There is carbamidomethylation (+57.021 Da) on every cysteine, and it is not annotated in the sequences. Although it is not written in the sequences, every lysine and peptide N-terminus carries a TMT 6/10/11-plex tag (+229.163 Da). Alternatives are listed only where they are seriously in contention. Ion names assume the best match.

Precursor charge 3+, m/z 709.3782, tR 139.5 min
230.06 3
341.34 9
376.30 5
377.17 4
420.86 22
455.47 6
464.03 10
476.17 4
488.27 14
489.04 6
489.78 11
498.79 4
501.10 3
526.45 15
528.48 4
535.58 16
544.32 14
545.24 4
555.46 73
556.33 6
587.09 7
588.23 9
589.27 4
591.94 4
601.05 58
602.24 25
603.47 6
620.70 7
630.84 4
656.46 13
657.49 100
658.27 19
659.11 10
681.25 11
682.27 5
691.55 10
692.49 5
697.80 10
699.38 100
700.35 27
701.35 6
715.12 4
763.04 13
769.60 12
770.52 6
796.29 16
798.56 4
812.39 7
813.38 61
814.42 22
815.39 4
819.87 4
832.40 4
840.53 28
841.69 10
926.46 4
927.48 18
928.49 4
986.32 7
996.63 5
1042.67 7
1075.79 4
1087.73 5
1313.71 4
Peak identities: 420.86 = b6++, 464.03 = y8++, 488.27 = y4, 528.48 = b3, 535.58 = b8-H2O++, 544.32 = b8++, 601.05 = b9++, 656.46 = b4, 657.49 = b10++, 699.38 = y6, 700.35 = y6 M+1, 763.04 = b12++, 769.60 = b5, 770.52 = b5 M+1, 796.29 = y7-NH3, 813.38 = y7, 814.42 = y7 M+1, 819.87 = b13++, 840.53 = b6, 841.69 = b6 M+1, 926.46 = y8, 927.48 = b7, 928.49 = b7 M+1, 1087.73 = b8, 1313.71 = b10
Ranked matches:
- GLQQLASCLLNPNPSER (99%)
Chemical formula: C87[13C]4H153N26[15N]O29S
Error: -1.2 ppm
Intensity explained: 63%
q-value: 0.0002
Protein's organism: Homo sapiens
Measured neutral mass: 2125.113 Da
Order not fixed by the main ion series: G1-Q3, P14-R17

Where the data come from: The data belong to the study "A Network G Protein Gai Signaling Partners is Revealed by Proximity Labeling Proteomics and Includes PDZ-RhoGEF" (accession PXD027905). Organism(s): Homo sapiens. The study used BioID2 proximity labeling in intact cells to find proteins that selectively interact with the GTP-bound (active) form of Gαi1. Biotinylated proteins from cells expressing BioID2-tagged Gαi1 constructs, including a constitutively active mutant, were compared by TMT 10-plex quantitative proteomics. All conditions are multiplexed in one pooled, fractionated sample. The protease here was trypsin. Fragmentation by CID; spectra measured on Orbitrap Fusion. Low-resolution MS/MS; allow 0.5 m/z on fragment masses.